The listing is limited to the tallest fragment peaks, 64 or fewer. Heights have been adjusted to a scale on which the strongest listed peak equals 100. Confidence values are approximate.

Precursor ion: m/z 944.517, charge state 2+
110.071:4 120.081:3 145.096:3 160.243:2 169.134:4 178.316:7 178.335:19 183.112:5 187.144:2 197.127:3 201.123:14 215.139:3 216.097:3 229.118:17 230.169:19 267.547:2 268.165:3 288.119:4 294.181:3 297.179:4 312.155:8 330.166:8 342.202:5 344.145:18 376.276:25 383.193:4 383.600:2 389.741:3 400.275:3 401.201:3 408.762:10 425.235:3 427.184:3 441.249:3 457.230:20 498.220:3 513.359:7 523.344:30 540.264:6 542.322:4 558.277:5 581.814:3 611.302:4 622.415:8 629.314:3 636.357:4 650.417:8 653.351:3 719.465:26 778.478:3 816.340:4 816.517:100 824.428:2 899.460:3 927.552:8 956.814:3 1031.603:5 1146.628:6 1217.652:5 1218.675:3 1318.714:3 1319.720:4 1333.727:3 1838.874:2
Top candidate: LDLDLTADSQPPVFK(+229.16), probability 0.99
Modified residues: a TMT 6/10/11-plex tag on K15 | Elemental formula: C83[13C]4H139N18[15N]O27 | Monoisotopic mass: 1887.0192 Da | Organism: Homo sapiens | Precursor neutral mass: 1887.019 Da | Order not fixed by the main ion series: L1-D2, T6-A7, S9-Q10
Fragment assignments:
816.517: y5
523.344: y2
719.465: y4
376.276: y1
457.230: b4
230.169: cleaved tag
344.145: int. DLD
229.118: b2
201.123: a2
622.415: y3
927.552: y6-NH3
330.166: int. DLT
312.155: int. DLT-H2O
1146.628: y8
342.202: b3
1031.603: y7
169.134: int. PV-CO
1319.720: y10 13C
288.119: int. TAD
120.081: Imm-F
441.249: int. PPVF
401.201: int. DLTA
215.139: int. LT
216.097: int. SQ
653.351: b6-H2O
1318.714: y10
197.127: int. PV
294.181: int. PPV
187.144: int. LT-CO

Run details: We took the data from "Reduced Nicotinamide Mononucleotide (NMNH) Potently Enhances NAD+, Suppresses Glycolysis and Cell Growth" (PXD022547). The specimen is from Homo sapiens. Sample details: material: cultured cells. Proteins were digested with trypsin. Which instrument and fragmentation? Orbitrap Fusion Lumos and HCD.